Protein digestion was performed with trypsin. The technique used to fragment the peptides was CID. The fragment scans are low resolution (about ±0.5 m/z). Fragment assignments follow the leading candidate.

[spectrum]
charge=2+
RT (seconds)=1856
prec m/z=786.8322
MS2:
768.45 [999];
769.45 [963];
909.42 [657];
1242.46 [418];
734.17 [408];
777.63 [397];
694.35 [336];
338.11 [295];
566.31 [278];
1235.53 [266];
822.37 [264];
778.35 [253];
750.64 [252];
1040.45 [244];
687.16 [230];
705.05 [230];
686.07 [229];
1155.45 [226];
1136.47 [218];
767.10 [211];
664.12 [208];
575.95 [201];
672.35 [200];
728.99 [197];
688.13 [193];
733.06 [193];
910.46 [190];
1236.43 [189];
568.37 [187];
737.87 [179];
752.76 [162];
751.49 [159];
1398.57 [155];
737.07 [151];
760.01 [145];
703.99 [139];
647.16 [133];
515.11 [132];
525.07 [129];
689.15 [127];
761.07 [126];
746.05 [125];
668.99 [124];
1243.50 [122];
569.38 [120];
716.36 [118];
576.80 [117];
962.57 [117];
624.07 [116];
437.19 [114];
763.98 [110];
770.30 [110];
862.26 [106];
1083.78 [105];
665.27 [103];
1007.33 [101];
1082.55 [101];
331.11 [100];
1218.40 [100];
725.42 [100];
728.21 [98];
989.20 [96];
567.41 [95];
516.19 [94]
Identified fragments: 338.11 = y2 | 437.19 = y3 | 566.31 = y4 | 694.35 = y5 | 822.37 = y6 | 909.42 = y7 | 1040.45 = y8 | 1155.45 = y9 | 1242.46 = y10 | 331.11 = b3 | 664.12 = b6 | 1007.33 = b9 | 1136.47 = b10 | 1235.53 = b11 | 1398.57 = b12 | 515.11 = b5-18 | 647.16 = b6-17 | 734.17 = b7-17 | 862.26 = b8-17 | 1218.40 = b11-17 | 777.63 = precursor-18^2 | 567.41 = y4 M+1 | 665.27 = b6 M+1 | 910.46 = y7 M+1 | 1236.43 = b11 M+1 | 1243.50 = y10 M+1
Top candidate: SNESDMSQQEVYR
P(correct): 99%
Chemical formula: C62H97N19O27S | Error: -1.5 ppm | Explained intensity: 44% | Bond coverage: 10 of 12 | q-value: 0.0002 | Measured neutral mass: 1571.650 Da | Residues the ladder does not order: S1-E3